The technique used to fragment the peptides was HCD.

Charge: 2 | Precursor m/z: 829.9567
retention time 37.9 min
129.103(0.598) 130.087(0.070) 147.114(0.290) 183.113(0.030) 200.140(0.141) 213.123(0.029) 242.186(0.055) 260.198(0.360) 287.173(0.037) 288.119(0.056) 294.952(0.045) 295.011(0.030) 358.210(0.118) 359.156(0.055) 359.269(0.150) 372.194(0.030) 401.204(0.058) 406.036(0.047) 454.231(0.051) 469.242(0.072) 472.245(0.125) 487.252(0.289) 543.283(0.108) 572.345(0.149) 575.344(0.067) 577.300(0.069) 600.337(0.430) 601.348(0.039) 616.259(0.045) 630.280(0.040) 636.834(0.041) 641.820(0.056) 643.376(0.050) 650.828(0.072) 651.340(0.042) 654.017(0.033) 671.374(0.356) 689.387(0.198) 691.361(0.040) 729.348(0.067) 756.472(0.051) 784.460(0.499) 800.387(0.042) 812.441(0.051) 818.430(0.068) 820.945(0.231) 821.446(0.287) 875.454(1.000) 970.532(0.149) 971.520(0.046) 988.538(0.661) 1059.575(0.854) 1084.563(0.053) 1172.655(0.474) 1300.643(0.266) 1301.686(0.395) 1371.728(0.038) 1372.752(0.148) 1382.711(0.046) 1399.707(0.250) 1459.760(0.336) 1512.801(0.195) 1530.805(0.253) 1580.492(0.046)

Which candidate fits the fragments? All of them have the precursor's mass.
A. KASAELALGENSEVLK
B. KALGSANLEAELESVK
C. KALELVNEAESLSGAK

A (KASAELALGENSEVLK). Matched fragment ions of the b and y series: 27 for A, 7 for B and 6 for C.

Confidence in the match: very strong, 99%
Ions assigned:
  147.11 y(1)+
  260.20 y(2)+
  359.27 y(3)+
  575.34 y(5)+
  689.39 y(6)+
  818.43 y(7)+
  875.45 y(8)+
  988.54 y(9)+
  1059.58 y(10)+
  1172.66 y(11)+
  1301.69 y(12)+
  1372.75 y(13)+
  1459.76 y(14)+
  1530.81 y(15)+
  200.14 b(2)+
  287.17 b(3)+
  358.21 b(4)+
  487.25 b(5)+
  600.34 b(6)+
  671.37 b(7)+
  784.46 b(8)+
  970.53 b(10)+
  1084.56 b(11)+
  1300.64 b(13)+
  650.83 b(13)++
  1399.71 b(14)+
  1512.80 b(15)+
  129.10 y(1)-H2O+
  130.09 y(1)-NH3+
  242.19 y(2)-H2O+
  971.52 y(9)-NH3+
  183.11 b(2)-NH3+
  469.24 b(5)-H2O+
  577.30 b(12)-H2O++
  641.82 b(13)-H2O++
  691.36 b(14)-H2O++
  572.35 a(6)+
  643.38 a(7)+
  820.95 prec-H2O++
  821.45 prec-NH3++
  288.12 SAE internal
  359.16 ASAE internal
  401.20 SAEL internal